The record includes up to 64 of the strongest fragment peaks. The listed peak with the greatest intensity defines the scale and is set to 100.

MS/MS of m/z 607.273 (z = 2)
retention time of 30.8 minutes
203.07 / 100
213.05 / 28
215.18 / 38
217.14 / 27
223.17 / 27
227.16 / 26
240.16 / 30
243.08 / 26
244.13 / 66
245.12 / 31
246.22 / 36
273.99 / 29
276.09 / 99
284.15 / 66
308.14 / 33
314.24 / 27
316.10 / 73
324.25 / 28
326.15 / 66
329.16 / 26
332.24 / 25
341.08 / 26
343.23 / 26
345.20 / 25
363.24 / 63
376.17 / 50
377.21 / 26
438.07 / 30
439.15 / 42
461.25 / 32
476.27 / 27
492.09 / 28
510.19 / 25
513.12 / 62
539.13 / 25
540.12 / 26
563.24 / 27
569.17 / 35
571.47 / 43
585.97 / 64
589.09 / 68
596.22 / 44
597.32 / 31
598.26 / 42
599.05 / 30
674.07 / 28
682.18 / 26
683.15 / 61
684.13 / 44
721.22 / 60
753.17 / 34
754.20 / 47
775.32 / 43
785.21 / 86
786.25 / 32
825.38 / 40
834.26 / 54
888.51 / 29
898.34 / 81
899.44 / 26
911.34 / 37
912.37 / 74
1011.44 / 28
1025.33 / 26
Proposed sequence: MAILSC[Carbamidomethyl]M[Oxidation]DTR
Confidence in the match: fairly high
Formula: C47H84N14O17S3; Monoisotopic mass: 1212.5301 Da; Cleavages seen: 4 of 9; Protein match: Putative carbonic anhydrase YtiB (ytiB, O34872); Location: 33-42; Order not fixed by the main ion series: M1-A2, S5-D8, T9-R10
Fragment matches:
* 203.07 = b2
* 276.09 = y2
* 785.21 = y6
* 898.34 = y7
* 316.10 = b3
* 598.26 = precursor-18(2+)
* 786.25 = y6 isotope
* 1011.44 = y8
* 899.44 = y7 isotope

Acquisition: Species sampled: Bacillus subtilis subsp. subtilis NCIB 3610 = ATCC 6051 = DSM 10. Recorded for this sample: strain: NCIB 3610; material: pellicle biofilm cells; time: 32 h. The digest was prepared with trypsin. The experiment used HCD for fragmentation. Fragment tolerance: 0.5 m/z.